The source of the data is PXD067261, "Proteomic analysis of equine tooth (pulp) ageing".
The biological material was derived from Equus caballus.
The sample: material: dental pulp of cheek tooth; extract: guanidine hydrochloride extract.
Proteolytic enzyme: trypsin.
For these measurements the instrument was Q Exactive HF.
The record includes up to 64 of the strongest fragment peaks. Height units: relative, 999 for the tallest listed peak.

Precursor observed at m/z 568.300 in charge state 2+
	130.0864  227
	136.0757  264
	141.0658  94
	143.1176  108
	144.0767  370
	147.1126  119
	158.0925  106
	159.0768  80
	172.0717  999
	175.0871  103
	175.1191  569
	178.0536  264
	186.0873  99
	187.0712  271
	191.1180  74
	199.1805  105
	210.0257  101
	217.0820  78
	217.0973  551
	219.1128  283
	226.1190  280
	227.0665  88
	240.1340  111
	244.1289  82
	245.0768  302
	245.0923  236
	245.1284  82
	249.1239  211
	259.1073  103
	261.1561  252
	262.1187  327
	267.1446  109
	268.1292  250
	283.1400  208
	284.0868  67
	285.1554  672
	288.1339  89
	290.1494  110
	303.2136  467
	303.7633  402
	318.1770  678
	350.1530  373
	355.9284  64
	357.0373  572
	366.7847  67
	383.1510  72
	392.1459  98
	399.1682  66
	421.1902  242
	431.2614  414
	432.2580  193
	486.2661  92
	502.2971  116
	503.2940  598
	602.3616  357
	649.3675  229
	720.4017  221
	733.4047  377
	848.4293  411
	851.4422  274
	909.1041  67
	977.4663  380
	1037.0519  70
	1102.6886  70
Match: NGIMAFAIGNK
Match confidence: very strong, 99%
Alternatives: n/a
Modifications: none
Calculated monoisotopic mass: 1134.5856 Da
Intensity explained: 38%
Cleavages seen: 9 of 10
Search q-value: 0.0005
From protein: Collagen alpha-3(VI) chain (COL6A3, A0A5F5PTP6)
Residues: 681-691
Taxon: Equus caballus
Measured neutral mass: 1134.585 Da
Order not shown by the fragments: N1-G2
Ion assignments:
- 147.11: y1
- 261.16: y2
- 318.18: y3
- 431.26: y4
- 502.30: y5
- 649.37: y6
- 720.40: y7
- 851.44: y8
- 172.07: b2
- 285.16: b3
- 130.09: y1-NH3
- 244.13: y2-NH3
- 267.14: b3-H2O
- 268.13: b3-NH3
- 399.17: b4-NH3
- 144.08: a2
- 290.15: int. AFA
- 350.15: int. MAF
- 421.19: int. MAFA
Apparently also in the isolation window: FNADEFEDMVAEKR (3+, m/z 567.59): y1 175.12, b2 262.12, y2 303.21, y3 432.26, y4 503.29, y5 602.36, y6 733.40, y7 848.43, y8 977.47